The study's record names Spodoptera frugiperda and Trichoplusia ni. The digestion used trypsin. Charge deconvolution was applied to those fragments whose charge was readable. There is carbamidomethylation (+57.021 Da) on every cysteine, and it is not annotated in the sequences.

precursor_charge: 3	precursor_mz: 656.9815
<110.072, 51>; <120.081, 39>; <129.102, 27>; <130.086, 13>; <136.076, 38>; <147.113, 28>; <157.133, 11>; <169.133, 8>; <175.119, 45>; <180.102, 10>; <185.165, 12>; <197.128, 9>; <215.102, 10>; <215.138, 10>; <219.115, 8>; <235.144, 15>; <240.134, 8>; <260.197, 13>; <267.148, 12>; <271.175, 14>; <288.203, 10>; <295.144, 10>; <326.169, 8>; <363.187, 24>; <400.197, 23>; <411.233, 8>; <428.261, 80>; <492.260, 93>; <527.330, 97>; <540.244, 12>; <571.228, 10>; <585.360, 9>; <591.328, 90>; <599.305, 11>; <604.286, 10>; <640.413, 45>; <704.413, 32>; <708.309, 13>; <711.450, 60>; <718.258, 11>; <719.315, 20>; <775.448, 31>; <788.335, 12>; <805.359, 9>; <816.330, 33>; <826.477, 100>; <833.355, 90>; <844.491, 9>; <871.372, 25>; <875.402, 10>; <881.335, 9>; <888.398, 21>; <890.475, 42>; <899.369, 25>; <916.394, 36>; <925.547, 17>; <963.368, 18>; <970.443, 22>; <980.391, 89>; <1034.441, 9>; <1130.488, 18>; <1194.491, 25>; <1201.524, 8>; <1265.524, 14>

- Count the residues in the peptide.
  17 amino acid residues.

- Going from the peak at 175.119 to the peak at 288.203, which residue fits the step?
  Peak-to-peak difference 113.084; matches leucine or isoleucine (L/I), residue mass 113.084.

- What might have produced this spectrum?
  VYHGFDNM(ox)VDALVGM(ox)LR
Reliability: 0.99
Other possibilities: nothing close

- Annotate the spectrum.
  110.07 imm(H), 120.08 imm(F), 136.08 imm(Y), 175.12 y1, 215.10 internal-VD, 235.14 a2, 271.18 y2-NH3, 288.20 y2, 400.20 b3, 428.26 y4-CH4SO, 492.26 y4, 527.33 y5-CH4SO, 591.33 y5, 604.29 b5, 640.41 y6-CH4SO, 704.41 y6, 711.45 y7-CH4SO, 719.32 b6, 775.45 y7, 805.36 a7, 816.33 b7-NH3, 826.48 y8-CH4SO, 833.36 b7, 890.48 y8, 916.39 b8-CH4SO, 925.55 y9-CH4SO, 963.37 b8-NH3, 980.39 b8, 1130.49 b10-CH4SO, 1194.49 b10, 1201.52 b11-CH4SO, 1265.52 b11

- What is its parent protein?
  Methylated-DNA--protein-cysteine methyltransferase (SFRICE_005723, A0A2H1VHG3, Spodoptera frugiperda), residues 681 to 697; it is shared, with other genes numbering 2.

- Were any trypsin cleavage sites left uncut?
  No.